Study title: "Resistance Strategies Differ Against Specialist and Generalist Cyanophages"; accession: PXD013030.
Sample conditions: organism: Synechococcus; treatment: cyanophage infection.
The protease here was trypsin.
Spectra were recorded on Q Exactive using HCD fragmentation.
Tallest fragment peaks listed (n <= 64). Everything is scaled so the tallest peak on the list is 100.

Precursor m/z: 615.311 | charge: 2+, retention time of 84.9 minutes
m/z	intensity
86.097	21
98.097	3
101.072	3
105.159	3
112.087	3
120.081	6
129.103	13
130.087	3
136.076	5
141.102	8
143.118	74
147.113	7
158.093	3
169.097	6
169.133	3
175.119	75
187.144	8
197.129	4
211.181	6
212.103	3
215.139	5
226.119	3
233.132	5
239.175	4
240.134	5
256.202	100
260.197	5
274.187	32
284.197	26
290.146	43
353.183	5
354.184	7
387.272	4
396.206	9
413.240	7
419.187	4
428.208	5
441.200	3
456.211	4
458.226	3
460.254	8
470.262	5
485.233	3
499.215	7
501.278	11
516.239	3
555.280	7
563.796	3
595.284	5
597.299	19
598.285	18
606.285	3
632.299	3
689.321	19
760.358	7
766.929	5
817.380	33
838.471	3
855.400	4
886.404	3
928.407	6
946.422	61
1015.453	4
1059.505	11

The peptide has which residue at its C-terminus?
Residue: arginine (R).

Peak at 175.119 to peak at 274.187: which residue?
The residue matching the gap of 99.068 is valine (V), residue mass 99.068.

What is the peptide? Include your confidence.
[Carbamidomethyl]-LLEGAGGDADVR
Reliability: fairly confident, 85%
Also possible: other - doubtful, 15%

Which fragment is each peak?
a2 = 256.202; y1 = 175.119; a1 = 143.118; y10 = 946.422; y9 = 817.380; y2 = 274.187; b2 = 284.197; immonium L/I = 86.097; y7 = 689.321; y11 = 1059.505; y4 = 460.254; b3 = 413.240; y8 = 760.358; y10-18 = 928.407; b4 = 470.262; y6 = 632.299; immonium R-17 = 112.087; y1-17 = 158.093

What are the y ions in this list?
y1, y2, y4, y6, y7, y8, y9, y10 and y11.

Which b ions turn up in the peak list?
b2, b3 and b4.

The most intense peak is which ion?
Assignment for m/z 256.202: a2, i.e. the first 2 residues (LL), charge 1+, minus CO.

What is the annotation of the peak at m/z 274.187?
The ion y2 accounts for m/z 274.187: the last 2 residues (VR), charge 1+.